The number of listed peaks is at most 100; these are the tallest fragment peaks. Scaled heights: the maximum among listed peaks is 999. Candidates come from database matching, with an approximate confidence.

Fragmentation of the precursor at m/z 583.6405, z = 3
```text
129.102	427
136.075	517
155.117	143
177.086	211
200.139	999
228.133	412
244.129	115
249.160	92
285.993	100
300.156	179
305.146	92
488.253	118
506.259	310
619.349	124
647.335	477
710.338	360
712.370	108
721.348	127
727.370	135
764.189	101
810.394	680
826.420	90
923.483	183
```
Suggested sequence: NIGELAEVLYDKVQSA
Estimated probability: 90%
Other contenders: nothing close
Calculated monoisotopic mass: 1747.8992 Da; From protein: Polyketide biosynthesis acyl-carrier-protein AcpK (acpK, Q7PC63); Protein positions: 67-82; Species: Bacillus subtilis; Precursor neutral mass: 1747.900 Da; Order not fixed by the main ion series: N1-I2, G3-E7, D11-V13, S15-A16
Fragment assignments: imm(Y) at 136.075; y(2) at 177.086; a(2) at 200.139; b(2) at 228.133; int(DK) at 244.129; int(IGE) at 300.156; y(3) at 305.146; int(YDKV) at 506.259; y(6) at 647.335; b(7)-NH3 at 710.338; b(7) at 727.370; y(7) at 810.394; b(8) at 826.420; y(8) at 923.483

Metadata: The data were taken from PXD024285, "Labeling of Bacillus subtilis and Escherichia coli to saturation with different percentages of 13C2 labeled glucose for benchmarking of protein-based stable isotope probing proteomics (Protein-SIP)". The study covers Escherichia coli and Bacillus subtilis subsp. subtilis 6051-HGW. Sample details: strain: ATCC 6051; material: cells; medium: Bacillus minimal medium with glucose; treatment: glucose-2-13C labeling; dose: 0% 13C2 glucose (natural abundance). Digestion enzyme: trypsin. Fragmentation was carried out by HCD, with Q Exactive Plus as the instrument.